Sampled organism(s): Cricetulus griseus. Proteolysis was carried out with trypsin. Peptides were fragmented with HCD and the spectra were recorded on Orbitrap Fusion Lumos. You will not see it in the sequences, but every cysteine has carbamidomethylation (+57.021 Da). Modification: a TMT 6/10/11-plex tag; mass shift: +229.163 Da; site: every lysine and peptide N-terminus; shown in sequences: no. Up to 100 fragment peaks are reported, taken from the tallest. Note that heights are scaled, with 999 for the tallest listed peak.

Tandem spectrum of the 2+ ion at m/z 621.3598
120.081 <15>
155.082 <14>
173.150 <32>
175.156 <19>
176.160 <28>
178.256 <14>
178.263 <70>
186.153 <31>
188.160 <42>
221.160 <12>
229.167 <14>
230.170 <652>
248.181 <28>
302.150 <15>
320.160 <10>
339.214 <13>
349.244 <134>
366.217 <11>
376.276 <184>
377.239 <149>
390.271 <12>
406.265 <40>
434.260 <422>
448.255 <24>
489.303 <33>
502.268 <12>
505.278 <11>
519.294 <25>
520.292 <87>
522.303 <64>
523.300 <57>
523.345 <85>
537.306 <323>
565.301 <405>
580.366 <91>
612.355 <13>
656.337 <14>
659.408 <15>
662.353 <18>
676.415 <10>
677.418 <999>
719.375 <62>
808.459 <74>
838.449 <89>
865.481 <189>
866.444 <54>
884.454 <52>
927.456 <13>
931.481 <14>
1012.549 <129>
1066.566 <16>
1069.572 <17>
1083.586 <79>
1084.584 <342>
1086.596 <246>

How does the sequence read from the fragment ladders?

The neutral mass calculated from the precursor m/z 621.3598 and charge 2+ is 1240.705 Da.

y-ion series, C-terminus onward, starting at 19.018 (water plus a proton):
y1 376.276: +357.258 = K(+229.16)
y2 523.345: +147.069 = F
y3 580.366: +57.021 = G
y4 677.418: +97.052 = P
y5 808.459: +131.041 = M
y6 865.481: +57.022 = G
The last y ion falls 376.23 short of MH+, which corresponds to F with the terminal +229.16

b ladder, starting at 1.007 for a proton, read from the N-terminus:
b1 377.239: +376.232 = F with the terminal +229.16
b2 434.260: +57.021 = G
b3 565.301: +131.041 = M
b4 662.353: +97.052 = P
b5 719.375: +57.022 = G
b6 866.444: +147.069 = F
Last b -> MH+ - H2O (whole peptide): 357.26 = K(+229.16)

Peptide match FGMPGFK; calc. mass 1240.704 Da.

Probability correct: 0.99
Labelled peaks: 120.081 immonium F, 155.082 int. PG, 230.170 intact tag, 302.150 int. PGF, 339.214 y4²⁺, 349.244 a1, 376.276 y1, 377.239 b1, 406.265 a2, 434.260 b2, 523.345 y2, 537.306 a3, 565.301 b3, 580.366 y3, 612.355 parent-H2O²⁺, 659.408 y4-H2O, 662.353 b4, 677.418 y4, 719.375 b5, 808.459 y5, 838.449 a6, 865.481 y6, 866.444 b6